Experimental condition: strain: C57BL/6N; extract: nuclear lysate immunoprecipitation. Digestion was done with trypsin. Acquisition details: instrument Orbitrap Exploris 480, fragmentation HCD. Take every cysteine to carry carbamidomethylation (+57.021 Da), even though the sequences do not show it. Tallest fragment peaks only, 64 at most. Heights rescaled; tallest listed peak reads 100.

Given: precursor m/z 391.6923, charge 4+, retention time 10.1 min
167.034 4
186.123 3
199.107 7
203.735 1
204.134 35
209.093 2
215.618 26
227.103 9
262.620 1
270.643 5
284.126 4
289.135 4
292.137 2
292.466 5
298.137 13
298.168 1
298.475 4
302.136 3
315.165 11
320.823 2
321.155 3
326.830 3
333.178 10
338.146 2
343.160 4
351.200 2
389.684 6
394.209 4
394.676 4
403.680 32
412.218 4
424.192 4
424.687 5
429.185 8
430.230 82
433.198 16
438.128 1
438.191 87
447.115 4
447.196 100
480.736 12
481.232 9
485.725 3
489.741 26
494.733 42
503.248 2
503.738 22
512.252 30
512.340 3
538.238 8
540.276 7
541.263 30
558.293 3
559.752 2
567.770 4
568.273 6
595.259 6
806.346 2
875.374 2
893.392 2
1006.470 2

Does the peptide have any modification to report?
None.

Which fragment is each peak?
y_2-H2O 186.123; PE-CO internal 199.107; y_2 204.134; PE-H2O internal 209.093; y_4++ 215.618; PE internal 227.103; y_5-H2O++ 270.643; PEG internal 284.126; b_5++ 298.137; y_3-H2O 315.165; y_3 333.178; b_6-NH3++ 338.146; b_7-H2O++ 394.676; b_7++ 403.680; y_4-H2O 412.218; y_4 430.230; b_8-H2O++ 438.191; b_8++ 447.196; b_9-H2O++ 494.733; b_9++ 503.738; b_4 538.238; y_5-H2O 540.276; y_5-NH3 541.263; y_5 558.293; b_10++ 567.770; b_10++ isotope 568.273; b_5 595.259; b_7 806.346; b_8-H2O 875.374; b_8 893.392; b_9 1006.470

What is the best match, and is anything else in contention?
ERDHGPNSLQPEGK (99%)

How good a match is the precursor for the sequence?
m/z (calc) = 391.6932; error = -2.3 ppm.

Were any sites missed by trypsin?
The enzyme failed to cut after R2, giving a count of 1.

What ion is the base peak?
For m/z 447.196, the assignment is b_8++: the first 8 residues (ERDHGPNS), charge 2+.

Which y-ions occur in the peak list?
y2, y3, y4 and y5.